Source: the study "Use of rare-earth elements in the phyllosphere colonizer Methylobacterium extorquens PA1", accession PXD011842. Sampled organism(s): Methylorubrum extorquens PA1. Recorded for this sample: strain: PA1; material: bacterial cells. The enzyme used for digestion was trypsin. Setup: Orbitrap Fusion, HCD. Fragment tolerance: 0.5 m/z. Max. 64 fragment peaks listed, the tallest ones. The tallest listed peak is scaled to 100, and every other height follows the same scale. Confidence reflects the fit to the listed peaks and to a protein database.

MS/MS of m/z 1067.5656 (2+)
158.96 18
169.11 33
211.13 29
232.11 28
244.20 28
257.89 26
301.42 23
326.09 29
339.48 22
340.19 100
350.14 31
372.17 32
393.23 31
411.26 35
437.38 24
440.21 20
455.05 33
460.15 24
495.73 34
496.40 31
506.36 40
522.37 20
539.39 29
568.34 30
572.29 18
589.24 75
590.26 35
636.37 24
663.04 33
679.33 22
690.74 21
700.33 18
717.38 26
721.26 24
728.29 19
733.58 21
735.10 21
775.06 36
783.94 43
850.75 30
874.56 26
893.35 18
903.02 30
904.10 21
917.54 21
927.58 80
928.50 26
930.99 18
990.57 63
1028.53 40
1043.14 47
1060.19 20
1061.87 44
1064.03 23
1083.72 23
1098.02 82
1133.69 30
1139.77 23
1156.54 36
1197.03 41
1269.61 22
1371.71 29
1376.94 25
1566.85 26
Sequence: DLPLEPVTIQTPIQPMEGR (confidence 98%)
Formula: C94H156N24O30S
Calculated mass: 2133.1140 Da
Share of listed intensity explained: 29%
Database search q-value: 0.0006
Fragment annotation:
ion	m/z
b2-H2O	211.13
y2	232.11
b3	326.09
a4	411.26
b5	568.34
y5-NH3	572.29
y5	589.24
y5 isotope	590.26
y6-NH3	700.33
y6	717.38
y14++	783.94
y8	927.58
y8 isotope	928.50
y9	1028.53
y10	1156.54
y11	1269.61
y14	1566.85